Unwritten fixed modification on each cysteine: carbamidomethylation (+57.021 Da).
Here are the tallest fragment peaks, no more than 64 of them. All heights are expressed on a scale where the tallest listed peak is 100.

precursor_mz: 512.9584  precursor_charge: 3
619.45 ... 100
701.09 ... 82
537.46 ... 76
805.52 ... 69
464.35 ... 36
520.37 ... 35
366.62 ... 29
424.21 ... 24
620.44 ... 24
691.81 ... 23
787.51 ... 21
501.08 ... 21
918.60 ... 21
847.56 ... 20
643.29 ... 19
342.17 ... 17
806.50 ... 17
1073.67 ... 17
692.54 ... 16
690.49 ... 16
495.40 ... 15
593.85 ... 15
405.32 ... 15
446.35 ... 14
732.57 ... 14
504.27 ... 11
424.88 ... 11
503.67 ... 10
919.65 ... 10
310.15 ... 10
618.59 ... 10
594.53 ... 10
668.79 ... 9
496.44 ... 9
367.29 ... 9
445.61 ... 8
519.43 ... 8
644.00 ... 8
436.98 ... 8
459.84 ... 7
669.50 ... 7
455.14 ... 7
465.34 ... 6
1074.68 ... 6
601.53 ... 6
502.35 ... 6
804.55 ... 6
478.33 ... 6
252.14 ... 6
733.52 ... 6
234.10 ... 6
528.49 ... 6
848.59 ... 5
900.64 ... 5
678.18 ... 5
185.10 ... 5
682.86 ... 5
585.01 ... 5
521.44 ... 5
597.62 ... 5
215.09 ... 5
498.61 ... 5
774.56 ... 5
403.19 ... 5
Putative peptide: K[+8.0142]DVLPEDIVDIHK[+8.0142] (99%)
Molecular formula: C56[13C]12H113N13[15N]4O22
Backbone bonds with an ion: 9 of 12
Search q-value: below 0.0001
Protein: Sigma factor sigB regulation protein (rsbU, A0A0H3KE27)
Residues: 38-50
Organism: Staphylococcus aureus
Measured neutral mass: 1535.853 Da
Labelled peaks: 252.14 [b2], 366.62 [y6++], 405.32 [y3], 424.21 [y7++], 446.35 [b4-H2O], 459.84 [b8++], 464.35 [b4], 465.34 [b4 iso1], 502.35 [y4-H2O], 520.37 [y4], 521.44 [y4 iso1], 528.49 [y9-H2O++], 537.46 [y9++], 585.01 [y10-H2O++], 593.85 [y10++], 601.53 [y5-H2O], 619.45 [y5], 620.44 [y5 iso1], 643.29 [y11++], 690.49 [b6], 691.81 [b12++ or y12-H2O++], 701.09 [y12++], 732.57 [y6], 733.52 [y6 iso1], 787.51 [b7-H2O], 805.52 [b7], 806.50 [b7 iso1], 847.56 [y7], 848.59 [y7 iso1], 900.64 [b8-H2O], 918.60 [b8], 919.65 [b8 iso1], 1073.67 [y9], 1074.68 [y9 iso1]

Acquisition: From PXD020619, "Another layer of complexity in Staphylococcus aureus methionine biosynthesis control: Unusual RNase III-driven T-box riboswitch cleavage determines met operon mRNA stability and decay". Taxon: Staphylococcus aureus subsp. aureus str. Newman. Proteins were digested with trypsin. The spectra were recorded with CID fragmentation. MS2 resolution: low (0.5 m/z tolerance).